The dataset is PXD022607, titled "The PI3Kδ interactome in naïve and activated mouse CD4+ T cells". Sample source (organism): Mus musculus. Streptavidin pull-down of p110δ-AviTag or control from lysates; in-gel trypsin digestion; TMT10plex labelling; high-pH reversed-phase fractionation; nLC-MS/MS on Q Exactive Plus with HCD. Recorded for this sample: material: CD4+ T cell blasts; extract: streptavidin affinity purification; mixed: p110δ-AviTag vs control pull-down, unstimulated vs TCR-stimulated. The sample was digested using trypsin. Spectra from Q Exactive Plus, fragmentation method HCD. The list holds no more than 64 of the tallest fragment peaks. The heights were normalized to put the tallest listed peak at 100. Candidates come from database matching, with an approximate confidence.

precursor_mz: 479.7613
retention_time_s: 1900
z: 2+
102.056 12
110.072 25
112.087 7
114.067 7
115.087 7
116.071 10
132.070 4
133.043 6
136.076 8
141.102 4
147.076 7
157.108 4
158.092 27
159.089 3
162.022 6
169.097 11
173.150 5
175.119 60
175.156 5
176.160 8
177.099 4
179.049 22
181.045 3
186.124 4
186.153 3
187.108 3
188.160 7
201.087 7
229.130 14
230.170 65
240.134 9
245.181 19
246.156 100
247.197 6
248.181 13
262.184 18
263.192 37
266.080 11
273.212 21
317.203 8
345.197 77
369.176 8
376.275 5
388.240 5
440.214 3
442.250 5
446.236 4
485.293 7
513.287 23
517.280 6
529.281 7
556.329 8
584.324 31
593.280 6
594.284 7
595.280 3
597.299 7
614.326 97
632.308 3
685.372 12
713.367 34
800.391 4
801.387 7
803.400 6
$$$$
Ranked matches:
#1 [TMT6plex]-DPAAEAR, very high, 99%
Mods: a TMT 6/10/11-plex tag on the N-terminus
Formula: C37[13C]4H68N11[15N]O14
Calculated monoisotopic mass: 957.5082 Da
Share of listed intensity explained: 66%
Bonds covered: 6 of 6
Measured neutral mass: 957.508 Da
Residues the ladder does not order: none
Labelled peaks:
- immonium E, 102.056
- immonium R-17, 112.087
- int(PA-28), 141.102
- y1-18, 157.108
- y1-17, 158.092
- int(PA), 169.097
- y1, 175.119
- int(AE), 201.087
- y2-17, 229.130
- whole tag, 230.170
- int(PAA), 240.134
- y2, 246.156
- a1, 317.203
- b1, 345.197
- int(PAAE), 369.176
- int(PAAEA), 440.214
- b2, 442.250
- y4, 446.236
- a3, 485.293
- b3, 513.287
- a4, 556.329
- b4, 584.324
- y6-17, 597.299
- y6, 614.326
- a5, 685.372
- b5, 713.367